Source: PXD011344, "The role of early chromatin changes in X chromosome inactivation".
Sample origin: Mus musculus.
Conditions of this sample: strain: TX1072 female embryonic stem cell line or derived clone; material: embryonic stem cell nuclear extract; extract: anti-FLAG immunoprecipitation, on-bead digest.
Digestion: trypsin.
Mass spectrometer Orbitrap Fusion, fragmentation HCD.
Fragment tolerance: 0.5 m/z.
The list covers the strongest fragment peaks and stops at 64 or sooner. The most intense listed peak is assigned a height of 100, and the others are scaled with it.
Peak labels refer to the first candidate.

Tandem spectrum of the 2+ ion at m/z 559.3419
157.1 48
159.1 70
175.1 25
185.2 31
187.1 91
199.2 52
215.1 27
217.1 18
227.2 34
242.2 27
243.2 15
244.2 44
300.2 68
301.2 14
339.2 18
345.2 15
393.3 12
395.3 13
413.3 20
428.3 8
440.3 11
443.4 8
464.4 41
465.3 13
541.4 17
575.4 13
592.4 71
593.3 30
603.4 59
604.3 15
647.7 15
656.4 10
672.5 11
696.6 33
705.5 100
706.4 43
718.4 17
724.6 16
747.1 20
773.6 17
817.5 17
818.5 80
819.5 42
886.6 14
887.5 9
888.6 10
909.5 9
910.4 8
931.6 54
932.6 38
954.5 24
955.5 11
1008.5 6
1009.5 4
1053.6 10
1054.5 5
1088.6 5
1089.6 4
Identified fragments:
| m/z | ion |
|---|---|
| 175.1 | y1 +R |
| 393.3 | y3 +AF |
| 464.4 | y4 +A |
| 592.4 | y5 +Q |
| 705.5 | y6 +I |
| 818.5 | y7 +L |
| 931.6 | y8 +L |
| 187.1 | b2 +SV |
| 300.2 | b3 +L |
| 413.3 | b4 +L |
| 157.1 | y1-H2O |
| 395.3 | b4-H2O |
| 159.1 | a2 |
| 465.3 | y4 isotope |
| 593.3 | y5 isotope |
| 706.4 | y6 isotope |
| 819.5 | y7 isotope |
| 932.6 | y8 isotope |
Best candidate: SVLLIQAAFR
How sure: 99%
Alternatives: none
Elemental formula: C52H88N14O13; Theoretical neutral mass: 1116.6655 Da; Protein's organism: Mus musculus; Measured neutral mass: 1116.669 Da; Order not shown by the fragments: S1-V2, A8-F9